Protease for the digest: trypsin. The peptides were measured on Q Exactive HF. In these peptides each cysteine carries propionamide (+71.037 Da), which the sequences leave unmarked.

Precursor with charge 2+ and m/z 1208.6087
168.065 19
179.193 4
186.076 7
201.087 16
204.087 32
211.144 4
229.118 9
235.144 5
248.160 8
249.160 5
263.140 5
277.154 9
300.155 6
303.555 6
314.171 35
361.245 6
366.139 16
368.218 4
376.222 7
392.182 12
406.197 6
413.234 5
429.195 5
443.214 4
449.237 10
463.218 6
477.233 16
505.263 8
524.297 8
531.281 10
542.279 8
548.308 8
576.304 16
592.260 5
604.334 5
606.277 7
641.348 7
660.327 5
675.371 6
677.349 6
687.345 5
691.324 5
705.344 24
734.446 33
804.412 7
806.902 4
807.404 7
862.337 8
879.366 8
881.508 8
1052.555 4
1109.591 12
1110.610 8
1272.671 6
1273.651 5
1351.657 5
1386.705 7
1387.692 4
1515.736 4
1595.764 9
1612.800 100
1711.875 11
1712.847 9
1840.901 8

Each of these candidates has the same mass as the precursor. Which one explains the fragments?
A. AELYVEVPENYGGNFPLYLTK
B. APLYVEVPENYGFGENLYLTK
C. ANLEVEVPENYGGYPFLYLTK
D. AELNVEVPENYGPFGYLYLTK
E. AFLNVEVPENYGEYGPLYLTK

Answer: A

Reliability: very strong, 99%
Assignments:
b(2): 201.087
internal PL: 211.144
internal VE: 229.118
internal YV-CO: 235.144
y(2): 248.160
internal LY-CO: 249.160
internal YV: 263.140
internal LY: 277.154
b(3): 314.171
y(3): 361.245
internal LYV: 376.222
internal YVE: 392.182
internal ELY: 406.197
a(4): 449.237
b(4): 477.233
internal ELYV: 505.263
a(5): 548.308
b(5): 576.304
a(6): 677.349
b(6): 705.344
y(6): 734.446
b(7): 804.412
y(14) 2+: 806.902
y(14) 2+ isotope: 807.404
y(7): 881.508
y(10): 1109.591
y(11): 1272.671
y(12): 1386.705
y(13): 1515.736
y(14)-NH3: 1595.764
y(14): 1612.800
y(15): 1711.875
y(16): 1840.901